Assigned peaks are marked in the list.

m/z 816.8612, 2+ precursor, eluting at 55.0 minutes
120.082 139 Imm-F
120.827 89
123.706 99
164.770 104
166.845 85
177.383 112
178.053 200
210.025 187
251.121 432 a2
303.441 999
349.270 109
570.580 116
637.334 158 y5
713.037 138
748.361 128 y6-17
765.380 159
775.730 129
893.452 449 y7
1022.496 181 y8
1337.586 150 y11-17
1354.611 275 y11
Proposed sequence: MFSNMEQQYEVAR (strong, 90%)
PTMs: none
Molecular formula: C69H105N19O23S2
Protein's organism: Drosophila virilis
Precursor neutral mass: 1631.708 Da
Residues whose order the peaks leave open: M1-F2, S3-M5, Y9-R13

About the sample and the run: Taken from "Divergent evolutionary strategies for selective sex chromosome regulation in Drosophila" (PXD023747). The sample was obtained from Drosophila virilis. Conditions of this sample: treatment: FLAG pull-down of MSL2vir-FLAG; extract: anti-FLAG affinity purification, on-bead tryptic digest. For digestion, trypsin was used. Spectra from Q Exactive HF, fragmentation method HCD.